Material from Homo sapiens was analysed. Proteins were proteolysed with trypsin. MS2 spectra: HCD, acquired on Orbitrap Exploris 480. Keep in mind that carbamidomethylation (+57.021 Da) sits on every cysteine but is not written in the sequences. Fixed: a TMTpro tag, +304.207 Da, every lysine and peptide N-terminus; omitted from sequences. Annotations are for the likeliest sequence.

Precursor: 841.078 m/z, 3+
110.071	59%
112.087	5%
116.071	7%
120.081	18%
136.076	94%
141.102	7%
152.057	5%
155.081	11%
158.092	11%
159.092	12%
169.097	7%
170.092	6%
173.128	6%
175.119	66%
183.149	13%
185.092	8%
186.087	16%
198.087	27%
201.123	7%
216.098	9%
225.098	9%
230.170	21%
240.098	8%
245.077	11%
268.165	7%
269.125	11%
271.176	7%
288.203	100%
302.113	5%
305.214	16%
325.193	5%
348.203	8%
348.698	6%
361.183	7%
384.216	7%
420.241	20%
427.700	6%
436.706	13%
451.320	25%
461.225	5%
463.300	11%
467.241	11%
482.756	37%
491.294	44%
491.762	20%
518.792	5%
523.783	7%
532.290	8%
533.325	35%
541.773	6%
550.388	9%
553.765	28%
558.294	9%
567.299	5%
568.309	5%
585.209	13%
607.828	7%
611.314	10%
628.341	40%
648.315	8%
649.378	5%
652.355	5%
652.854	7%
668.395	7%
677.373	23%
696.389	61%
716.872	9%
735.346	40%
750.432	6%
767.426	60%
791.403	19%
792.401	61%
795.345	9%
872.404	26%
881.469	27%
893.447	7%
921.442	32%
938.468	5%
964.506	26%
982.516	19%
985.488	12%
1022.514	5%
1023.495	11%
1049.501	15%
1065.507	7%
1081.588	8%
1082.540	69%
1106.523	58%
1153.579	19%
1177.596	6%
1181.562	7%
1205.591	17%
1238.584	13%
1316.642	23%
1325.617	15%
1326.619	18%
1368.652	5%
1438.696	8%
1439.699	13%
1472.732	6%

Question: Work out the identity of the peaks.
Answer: 175.12: y1 | 288.20: y2 | 648.32: y5 | 735.35: y6 | 872.40: y7 | 436.71: y7 2+ | 985.49: y8 | 1082.54: y9 | 541.77: y9 2+ | 1153.58: y10 | 1316.64: y11 | 1472.73: y13 | 491.29: b1 | 677.37: b2 | 792.40: b3 | 921.44: b4 | 1049.50: b5 | 1106.52: b6 | 1205.59: b7 | 1368.65: b8 | 1439.70: b9 | 158.09: y1-NH3 | 271.18: y2-NH3 | 427.70: y7-H2O 2+ | 1065.51: y9-NH3 | 463.30: a1 | 649.38: a2 | 893.45: a4 | 1177.60: a7 | 141.10: int. AP-CO | 169.10: int. AP | 186.09: int. QG | 225.10: int. HS | 245.08: int. DE | 302.11: int. WD | 348.20: int. PLH | 110.07: imm. H | 112.09: imm. R-NH3 | 136.08: imm. Y | 159.09: imm. W | 305.21: tag ion

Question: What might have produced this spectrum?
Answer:
#1 WWDEQGVYAPLHSMNDLR	firm
Further peaks fit a co-eluting peptide: DLYANTVLSGGTTMYPGIADR (3+), giving 361.18: y3 | 533.33: b2 | 628.34: y6 | 696.39: b3 | 767.43: b4 | 791.40: y7 | 881.47: b5 | 982.52: b6 | 1023.50: y9 | 1081.59: b7 | 1181.56: y11 | 1238.58: y12 | 1325.62: y13 | 1438.70: y14